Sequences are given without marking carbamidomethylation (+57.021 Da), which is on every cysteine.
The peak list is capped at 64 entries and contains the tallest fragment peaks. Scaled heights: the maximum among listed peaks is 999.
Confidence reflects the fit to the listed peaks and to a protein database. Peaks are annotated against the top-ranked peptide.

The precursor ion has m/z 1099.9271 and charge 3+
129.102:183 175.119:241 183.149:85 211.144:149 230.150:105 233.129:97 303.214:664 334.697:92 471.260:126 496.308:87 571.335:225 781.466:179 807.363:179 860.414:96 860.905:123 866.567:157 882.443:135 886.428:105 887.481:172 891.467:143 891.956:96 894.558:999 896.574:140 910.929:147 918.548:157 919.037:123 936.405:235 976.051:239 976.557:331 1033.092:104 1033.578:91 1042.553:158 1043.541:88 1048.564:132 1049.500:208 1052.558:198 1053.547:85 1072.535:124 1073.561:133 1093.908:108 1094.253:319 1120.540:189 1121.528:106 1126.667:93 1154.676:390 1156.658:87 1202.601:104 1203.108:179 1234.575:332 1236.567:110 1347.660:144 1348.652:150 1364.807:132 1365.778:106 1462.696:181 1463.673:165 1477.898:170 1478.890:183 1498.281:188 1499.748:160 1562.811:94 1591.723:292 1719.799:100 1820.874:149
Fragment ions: y1 = 175.12 | internal PL-CO = 183.15 | internal PL = 211.14 | internal TK = 230.15 | y2 = 303.21 | b6 2+ = 334.70 | internal IPYP = 471.26 | b9 2+ = 496.31 | b5 = 571.34 | b7 = 781.47 | y6 = 807.36 | y14 2+ = 860.41 | a8 = 866.57 | b8 = 894.56 | y15 2+ = 910.93 | b16 2+ = 918.55 | y7 = 936.41 | b17 2+ = 976.05 | b17 2+ 13C = 976.56 | y8 = 1049.50 | y18 2+ = 1072.54 | precursor-H2O 3+ = 1093.91 | precursor-NH3 3+ = 1094.25 | y9 = 1120.54 | b10 = 1154.68 | y20 2+ = 1202.60 | y20 2+ 13C = 1203.11 | y10 = 1234.58 | y11 = 1347.66 | y11 13C = 1348.65 | b12 = 1364.81 | y12 = 1462.70 | b13 = 1477.90 | b13 13C = 1478.89 | b26 2+ = 1498.28 | y27-NH3 2+ = 1562.81 | y13 = 1591.72 | y14 = 1719.80 | y15 = 1820.87
Best hit: RFPVAPLIPYPLITKEDINAIEMEEDKR
Certainty: near certain, 99%
Next best: nothing close
Mods: none
Elemental formula: C150H241N37O44S
Source protein: RNA-binding protein 25 (RBM25, P49756)
Location: 247-274
Organism: Homo sapiens
Residues the ladder does not order: R1-A5, P11-L12, M23-D26

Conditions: In terms of species, the sample is from Homo sapiens. Sample details: extract: whole proteome; method: triplex SILAC (light/medium/heavy), basic reversed-phase fractionation, Q Exactive; silac mix: light DMSO, medium lenalidomide 1 uM, heavy lenalidomide 10 uM; fraction: 03. The enzyme used for digestion was trypsin. The data were collected using HCD fragmentation.